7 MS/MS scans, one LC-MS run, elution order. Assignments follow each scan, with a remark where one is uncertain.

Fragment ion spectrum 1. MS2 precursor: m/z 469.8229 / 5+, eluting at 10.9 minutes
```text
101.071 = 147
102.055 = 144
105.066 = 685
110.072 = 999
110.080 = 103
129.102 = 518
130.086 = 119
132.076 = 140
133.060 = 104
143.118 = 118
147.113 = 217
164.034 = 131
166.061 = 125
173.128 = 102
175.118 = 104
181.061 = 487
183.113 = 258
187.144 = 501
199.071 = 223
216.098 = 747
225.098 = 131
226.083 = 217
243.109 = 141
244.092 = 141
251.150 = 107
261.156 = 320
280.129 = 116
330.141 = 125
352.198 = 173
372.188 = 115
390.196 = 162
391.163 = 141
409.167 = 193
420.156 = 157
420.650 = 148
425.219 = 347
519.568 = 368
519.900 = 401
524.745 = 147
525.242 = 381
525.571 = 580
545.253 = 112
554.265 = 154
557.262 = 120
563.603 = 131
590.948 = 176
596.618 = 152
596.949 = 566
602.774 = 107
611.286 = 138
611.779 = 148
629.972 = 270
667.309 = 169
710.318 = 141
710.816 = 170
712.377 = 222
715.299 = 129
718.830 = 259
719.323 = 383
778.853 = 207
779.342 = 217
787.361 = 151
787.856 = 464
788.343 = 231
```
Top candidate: SQNQVTIHSQDQ[Deamidated]EHGHKENK
Conf.: 85%
Could also be: SQNQVTIHSQ[Deamidated]DQEHGHKENK (confidence 10%)
Same sequence; the site is what is uncertain.
Modifications: deamidation on Q12; Molecular formula: C95H149N33O37; Source protein: Semenogelin-2 (SEMG2, Q02383); Taxon: Homo sapiens; Precursor neutral mass: 2344.078 Da
Ion assignments (best match):
101.071  immonium Q
102.055  immonium E
110.072  immonium H
129.102  y(1)-H2O
130.086  y(1)-NH3
147.113  y(1)
199.071  b(2)-NH3
216.098  b(2)
225.098  internal-HS
243.109  internal-QN
244.092  internal-QD
251.150  internal-IH
261.156  y(2)
330.141  b(3)
352.198  internal-TIH
372.188  y(3)-H2O
390.196  y(3)
425.219  y(7) 2+
525.571  y(13) 3+
545.253  b(14) 3+
554.265  y(9) 2+
557.262  b(5)
596.949  y(15) 3+
602.774  y(10)-H2O 2+
611.286  b(11)-NH3 2+
611.779  y(10) 2+
629.972  y(16) 3+
710.318  y(12)-H2O 2+
710.816  y(12)-NH3 2+
712.377  y(6)
719.323  y(12) 2+
778.853  y(13)-H2O 2+
779.342  y(13)-NH3 2+
787.856  y(13) 2+

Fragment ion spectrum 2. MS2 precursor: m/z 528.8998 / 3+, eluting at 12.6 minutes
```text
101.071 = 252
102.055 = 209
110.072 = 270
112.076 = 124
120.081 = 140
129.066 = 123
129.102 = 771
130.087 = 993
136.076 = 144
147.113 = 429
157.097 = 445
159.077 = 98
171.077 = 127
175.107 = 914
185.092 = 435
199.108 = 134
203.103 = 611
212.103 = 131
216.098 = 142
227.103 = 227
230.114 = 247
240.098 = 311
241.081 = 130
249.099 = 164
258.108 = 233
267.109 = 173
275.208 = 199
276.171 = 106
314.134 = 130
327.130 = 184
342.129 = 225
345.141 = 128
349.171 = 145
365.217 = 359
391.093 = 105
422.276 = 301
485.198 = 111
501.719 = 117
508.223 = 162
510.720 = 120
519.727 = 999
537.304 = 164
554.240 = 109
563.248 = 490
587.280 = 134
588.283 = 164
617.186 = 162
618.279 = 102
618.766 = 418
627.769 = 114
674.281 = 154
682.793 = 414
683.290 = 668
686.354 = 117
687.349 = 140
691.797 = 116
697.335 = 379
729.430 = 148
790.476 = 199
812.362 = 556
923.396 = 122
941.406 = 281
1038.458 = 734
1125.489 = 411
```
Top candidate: TTQ[Deamidated]QSPEDC[Carbamidomethyl]DFKK
Conf.: 50%
Could also be: TTQQ[Deamidated]SPEDC[Carbamidomethyl]DFKK (confidence 45%)
Same sequence; the site is what is uncertain.
Source protein: Cathelicidin antimicrobial peptide (CAMP, P49913); Taxon: Homo sapiens; Precursor neutral mass: 1583.678 Da
Ion assignments (best match):
101.071  immonium Q
102.055  immonium E
120.081  immonium F
129.102  y(1)-H2O
130.087  y(1)-NH3
147.113  y(1)
175.107  a(2)
185.092  b(2)-H2O
199.108  internal-PE-CO
203.103  b(2)
216.098  internal-QS
227.103  internal-PE
230.114  internal-Q[Deamidated]Q-CO
258.108  internal-Q[Deamidated]Q
275.208  y(2)
276.171  internal-FK
314.134  b(3)-H2O
327.130  internal-Q[Deamidated]QS-H2O
342.129  internal-PED
345.141  internal-Q[Deamidated]QS
349.171  y(5) 2+
391.093  internal-DC[Carbamidomethyl]D
422.276  y(3)
519.727  y(8) 2+
537.304  y(4)
554.240  y(9)-H2O 2+
563.248  y(9) 2+
617.186  internal-PEDC[Carbamidomethyl]D
618.766  y(10)-NH3 2+
682.793  y(11)-H2O 2+
683.290  y(11)-NH3 2+
691.797  y(11) 2+
697.335  y(5)
812.362  y(6)
923.396  y(7)-H2O
941.406  y(7)
1038.458  y(8)
1125.489  y(9)

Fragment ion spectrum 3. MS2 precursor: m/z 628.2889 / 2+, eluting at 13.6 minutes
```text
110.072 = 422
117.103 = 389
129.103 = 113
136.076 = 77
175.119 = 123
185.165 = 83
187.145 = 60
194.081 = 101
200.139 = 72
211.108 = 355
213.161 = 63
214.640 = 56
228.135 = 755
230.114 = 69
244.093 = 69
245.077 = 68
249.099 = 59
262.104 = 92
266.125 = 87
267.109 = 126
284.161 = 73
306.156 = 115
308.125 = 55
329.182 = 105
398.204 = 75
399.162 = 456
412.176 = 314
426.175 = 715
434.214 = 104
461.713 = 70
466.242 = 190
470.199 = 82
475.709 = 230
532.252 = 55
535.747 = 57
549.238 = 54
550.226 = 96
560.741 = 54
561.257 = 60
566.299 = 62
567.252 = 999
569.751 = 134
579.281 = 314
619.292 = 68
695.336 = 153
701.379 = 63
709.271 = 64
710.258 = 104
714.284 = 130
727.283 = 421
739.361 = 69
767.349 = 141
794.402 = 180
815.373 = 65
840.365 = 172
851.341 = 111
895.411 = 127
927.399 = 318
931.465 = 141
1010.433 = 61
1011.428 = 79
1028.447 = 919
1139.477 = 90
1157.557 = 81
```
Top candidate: VQTSLC[Carbamidomethyl]PAHQD
Conf.: 99%
Modifications: carbamidomethylation on C6; Molecular formula: C51H82N16O19S; Source protein: Semenogelin-1 (SEMG1, P04279); Taxon: Homo sapiens; Precursor neutral mass: 1254.563 Da
Ion assignments:
110.072  immonium H
200.139  a(2)
211.108  b(2)-NH3
228.135  b(2)
230.114  internal-QT
244.093  y(2)-H2O
245.077  y(2)-NH3
262.104  y(2)
266.125  internal-HQ
306.156  internal-PAH
329.182  b(3)
398.204  b(4)-H2O
399.162  y(3)
412.176  y(7)-NH3 2+
434.214  internal-PAHQ
470.199  y(4)
549.238  y(5)-H2O
550.226  y(5)-NH3
567.252  y(5)
569.751  y(10)-H2O 2+
709.271  y(6)-H2O
710.258  y(6)-NH3
727.283  y(6)
840.365  y(7)
927.399  y(8)
1010.433  y(9)-H2O
1011.428  y(9)-NH3
1028.447  y(9)
1139.477  y(10)-NH3

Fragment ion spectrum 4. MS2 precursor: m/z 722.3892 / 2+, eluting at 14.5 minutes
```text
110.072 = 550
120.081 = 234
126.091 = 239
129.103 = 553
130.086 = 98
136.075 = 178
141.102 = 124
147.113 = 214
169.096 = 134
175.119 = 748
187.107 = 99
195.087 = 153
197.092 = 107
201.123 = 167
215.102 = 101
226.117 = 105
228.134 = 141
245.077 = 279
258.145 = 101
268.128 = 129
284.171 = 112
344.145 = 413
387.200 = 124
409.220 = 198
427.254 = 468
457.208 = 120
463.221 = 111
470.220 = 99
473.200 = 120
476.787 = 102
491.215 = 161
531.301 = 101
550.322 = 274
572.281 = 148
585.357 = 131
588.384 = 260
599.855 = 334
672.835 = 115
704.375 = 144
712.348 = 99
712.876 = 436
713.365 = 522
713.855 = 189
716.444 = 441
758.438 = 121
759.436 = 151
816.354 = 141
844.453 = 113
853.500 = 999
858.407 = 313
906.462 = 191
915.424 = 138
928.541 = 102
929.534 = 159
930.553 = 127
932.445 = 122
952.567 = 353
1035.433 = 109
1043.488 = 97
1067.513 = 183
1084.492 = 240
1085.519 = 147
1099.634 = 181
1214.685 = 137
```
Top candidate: EDVFVHQTAIKR isolated at M+1
Conf.: 99%
Modifications: none; Molecular formula: C64H103N19O19; Source protein: Y-box-binding protein 2 (YBX2, Q9Y2T7); Taxon: Homo sapiens; Precursor neutral mass: 1442.764 Da (M+1 peak)
Ion assignments:
110.072  immonium H
120.081  immonium F
175.119  y(1)
187.107  internal-DV-CO
215.102  internal-DV
245.077  b(2)
344.145  b(3)
427.254  y(7) 2+
463.221  a(4)
473.200  b(4)-H2O
476.787  y(8) 2+
491.215  b(4)
550.322  y(9) 2+
588.384  y(5)
599.855  y(10) 2+
716.444  y(6)
853.500  y(7)
952.567  y(8)
1099.634  y(9)

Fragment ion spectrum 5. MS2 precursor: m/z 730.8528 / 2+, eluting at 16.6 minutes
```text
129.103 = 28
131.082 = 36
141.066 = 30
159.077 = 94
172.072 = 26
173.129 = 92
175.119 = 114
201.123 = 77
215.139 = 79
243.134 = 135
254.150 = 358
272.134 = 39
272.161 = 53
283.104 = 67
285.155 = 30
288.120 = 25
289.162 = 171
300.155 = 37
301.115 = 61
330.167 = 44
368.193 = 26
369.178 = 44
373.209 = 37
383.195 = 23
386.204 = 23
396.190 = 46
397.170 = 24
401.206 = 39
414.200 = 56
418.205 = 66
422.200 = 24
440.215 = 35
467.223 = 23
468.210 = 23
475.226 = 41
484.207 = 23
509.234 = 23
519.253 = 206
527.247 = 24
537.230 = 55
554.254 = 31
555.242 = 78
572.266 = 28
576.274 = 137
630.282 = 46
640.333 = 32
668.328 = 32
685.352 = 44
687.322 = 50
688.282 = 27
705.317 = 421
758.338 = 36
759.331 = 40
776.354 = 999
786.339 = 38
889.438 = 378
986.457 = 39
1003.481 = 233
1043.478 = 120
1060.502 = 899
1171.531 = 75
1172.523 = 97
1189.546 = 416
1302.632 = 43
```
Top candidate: ASLEGNLAETE[Carbamidomethyl]NR
Conf.: 40%
Could also be: ASLEGNLAE[Carbamidomethyl]TENR (confidence 35%); something else (confidence 25%)
Same sequence; the site is what is uncertain.
Precursor neutral mass: 1459.691 Da
Ion assignments (best match):
131.082  a(2)
141.066  b(2)-H2O
159.077  b(2)
172.072  internal-GN
173.129  internal-SL-CO
175.119  y(1)
201.123  internal-SL
215.139  internal-LE-CO
243.134  internal-LE
254.150  b(3)-H2O
272.134  y(2)-NH3
272.161  b(3)
283.104  internal-E[Carbamidomethyl]N-H2O
285.155  internal-GNL
288.120  internal-TE[Carbamidomethyl]
289.162  y(2)
300.155  internal-LEG
301.115  internal-E[Carbamidomethyl]N
330.167  internal-SLE
373.209  a(4)
383.195  b(4)-H2O
401.206  b(4)
414.200  internal-LEGN
440.215  b(5)-H2O
475.226  y(3)
554.254  b(6)-H2O
555.242  b(6)-NH3
572.266  b(6)
576.274  y(4)
668.328  b(7)-NH3
685.352  b(7)
705.317  y(5)
758.338  y(6)-H2O
759.331  y(6)-NH3
776.354  y(6)
889.438  y(7)
986.457  y(8)-NH3
1003.481  y(8)
1043.478  y(9)-NH3
1060.502  y(9)
1171.531  y(10)-H2O
1189.546  y(10)
1302.632  y(11)

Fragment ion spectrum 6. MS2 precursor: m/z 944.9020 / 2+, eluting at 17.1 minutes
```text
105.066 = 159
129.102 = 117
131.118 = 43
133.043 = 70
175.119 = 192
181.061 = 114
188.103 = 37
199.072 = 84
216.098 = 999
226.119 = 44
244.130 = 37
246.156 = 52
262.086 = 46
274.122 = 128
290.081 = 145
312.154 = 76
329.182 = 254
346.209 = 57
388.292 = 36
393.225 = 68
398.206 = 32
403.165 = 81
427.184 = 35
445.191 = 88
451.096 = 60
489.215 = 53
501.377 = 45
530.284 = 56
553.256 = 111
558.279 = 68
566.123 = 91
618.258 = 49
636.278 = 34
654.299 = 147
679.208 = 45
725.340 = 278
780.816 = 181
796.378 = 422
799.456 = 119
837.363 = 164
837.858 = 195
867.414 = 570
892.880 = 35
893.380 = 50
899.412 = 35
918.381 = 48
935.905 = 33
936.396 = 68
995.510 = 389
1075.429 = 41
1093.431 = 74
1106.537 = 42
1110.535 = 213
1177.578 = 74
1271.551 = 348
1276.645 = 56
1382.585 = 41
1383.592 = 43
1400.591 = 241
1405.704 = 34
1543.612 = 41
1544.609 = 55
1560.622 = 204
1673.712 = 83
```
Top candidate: unidentified
Precursor neutral mass: 1887.789 Da

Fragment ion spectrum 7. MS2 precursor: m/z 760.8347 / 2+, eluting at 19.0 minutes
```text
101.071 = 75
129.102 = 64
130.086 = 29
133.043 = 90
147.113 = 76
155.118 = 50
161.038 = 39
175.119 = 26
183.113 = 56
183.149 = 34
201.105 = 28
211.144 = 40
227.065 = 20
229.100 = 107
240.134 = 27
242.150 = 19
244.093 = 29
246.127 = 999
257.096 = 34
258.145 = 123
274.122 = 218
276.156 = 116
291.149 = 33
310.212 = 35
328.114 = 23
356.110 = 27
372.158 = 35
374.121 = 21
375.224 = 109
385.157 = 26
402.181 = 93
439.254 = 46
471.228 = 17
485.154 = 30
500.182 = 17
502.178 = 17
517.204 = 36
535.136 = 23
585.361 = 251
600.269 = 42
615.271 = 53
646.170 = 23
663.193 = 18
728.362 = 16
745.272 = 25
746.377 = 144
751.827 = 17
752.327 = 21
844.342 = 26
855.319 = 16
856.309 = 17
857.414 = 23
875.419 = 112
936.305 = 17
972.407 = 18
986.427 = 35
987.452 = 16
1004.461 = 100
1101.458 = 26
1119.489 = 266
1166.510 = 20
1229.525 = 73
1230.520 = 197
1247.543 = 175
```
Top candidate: no confident match
Precursor neutral mass: 1519.655 Da

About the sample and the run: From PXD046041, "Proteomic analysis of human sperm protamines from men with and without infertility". The sample derives from Homo sapiens. Sample conditions: material: sperm; extract: acid-extracted protamines, gel bands of protamine 1 and 2. For digestion, trypsin was used. Which instrument? Orbitrap Fusion Lumos.